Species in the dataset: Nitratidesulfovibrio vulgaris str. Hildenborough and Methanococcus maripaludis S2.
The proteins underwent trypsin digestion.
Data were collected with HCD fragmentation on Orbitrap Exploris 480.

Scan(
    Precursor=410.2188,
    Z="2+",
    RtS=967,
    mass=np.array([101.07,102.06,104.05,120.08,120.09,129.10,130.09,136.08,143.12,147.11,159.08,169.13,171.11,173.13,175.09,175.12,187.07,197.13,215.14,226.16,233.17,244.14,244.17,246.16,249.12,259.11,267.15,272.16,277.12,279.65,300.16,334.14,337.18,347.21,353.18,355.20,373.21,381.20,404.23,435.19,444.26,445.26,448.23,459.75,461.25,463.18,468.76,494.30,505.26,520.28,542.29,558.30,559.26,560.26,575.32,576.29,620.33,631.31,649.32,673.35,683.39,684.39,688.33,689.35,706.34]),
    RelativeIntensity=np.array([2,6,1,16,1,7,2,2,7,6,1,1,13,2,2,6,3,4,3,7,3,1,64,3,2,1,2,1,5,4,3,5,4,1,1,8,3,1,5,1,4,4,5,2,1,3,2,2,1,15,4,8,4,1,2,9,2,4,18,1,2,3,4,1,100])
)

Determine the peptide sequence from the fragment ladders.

The neutral mass is 818.423 Da for the 2+ precursor at m/z 410.2188.

Start at 19.018 (water plus a proton) and follow the y series from the C-terminus:
y1 147.11: +128.09 = K
y2 244.17: +97.06 = P
y3 373.21: +129.04 = E
y4 520.28: +147.07 = F
y5 649.32: +129.04 = E
y6 706.34: +57.02 = G
Spacing between the final y ion and MH+: 113.09 = L/I

From the N-terminus, the b series, with one proton (1.007) as its origin:
b2 171.11: +170.10 = maybe A + V, or G + L/I; order not shown
b3 300.16: +129.05 = E

The match is LGEFEPK (calculated mass 818.417 Da). The ladders do not distinguish L from I.

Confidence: 99%
Ion assignments: 102.06 is imm(E) | 120.08 is imm(F) | 129.10 is y1-H2O | 130.09 is y1-NH3 | 143.12 is a2 | 147.11 is y1 | 159.08 is int(GE-CO) | 171.11 is b2 | 187.07 is int(GE) | 226.16 is y2-H2O | 244.17 is y2 | 249.12 is int(EF-CO) | 259.11 is int(EF-H2O) | 272.16 is a3 | 277.12 is int(EF) | 300.16 is b3 | 334.14 is int(GEF) | 355.20 is y3-H2O | 373.21 is y3 | 463.18 is int(GEFE) | 520.28 is y4 | 631.31 is y5-H2O | 649.32 is y5 | 688.33 is y6-H2O | 706.34 is y6